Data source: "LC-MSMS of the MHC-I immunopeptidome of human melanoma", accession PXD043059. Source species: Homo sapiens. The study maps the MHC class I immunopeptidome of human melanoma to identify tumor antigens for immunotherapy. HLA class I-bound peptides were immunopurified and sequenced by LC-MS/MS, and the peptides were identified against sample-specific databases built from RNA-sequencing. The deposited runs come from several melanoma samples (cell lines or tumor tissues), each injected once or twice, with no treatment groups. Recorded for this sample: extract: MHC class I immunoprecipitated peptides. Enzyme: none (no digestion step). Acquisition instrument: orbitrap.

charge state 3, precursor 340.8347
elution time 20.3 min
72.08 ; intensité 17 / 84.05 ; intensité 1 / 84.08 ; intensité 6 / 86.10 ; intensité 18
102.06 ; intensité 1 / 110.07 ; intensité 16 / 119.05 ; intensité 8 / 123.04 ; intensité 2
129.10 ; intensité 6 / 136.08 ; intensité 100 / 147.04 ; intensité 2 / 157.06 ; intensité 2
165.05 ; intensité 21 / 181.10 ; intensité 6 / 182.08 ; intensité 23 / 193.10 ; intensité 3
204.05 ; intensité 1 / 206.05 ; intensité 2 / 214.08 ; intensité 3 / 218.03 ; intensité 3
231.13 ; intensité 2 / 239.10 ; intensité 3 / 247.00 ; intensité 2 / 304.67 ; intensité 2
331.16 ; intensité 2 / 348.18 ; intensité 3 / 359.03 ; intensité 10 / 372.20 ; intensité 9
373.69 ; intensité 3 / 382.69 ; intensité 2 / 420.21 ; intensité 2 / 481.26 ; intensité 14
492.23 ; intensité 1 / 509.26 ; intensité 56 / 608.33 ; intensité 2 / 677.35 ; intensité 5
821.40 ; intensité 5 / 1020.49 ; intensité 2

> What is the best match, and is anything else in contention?
RGTGHVSSGY
Est. probability: 0.99

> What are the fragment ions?
110.07 imm(H), 136.08 imm(Y), 182.08 y1, 239.10 y2, 304.67 b6++, 331.16 internal VSSG, 348.18 b7++, 372.20 b4, 382.69 b8-H2O++, 420.21 b9++, 481.26 a5, 492.23 b5-NH3, 509.26 b5, 608.33 b6, 677.35 b7-H2O, 821.40 b9-H2O, 1020.49 parent

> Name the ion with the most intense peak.
Assignment for m/z 136.08: imm(Y), i.e. the immonium ion of tyrosine.

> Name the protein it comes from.
Serine/threonine-protein phosphatase 4 regulatory subunit 3A (PPP4R3A, Q6IN85), residues 22 to 31.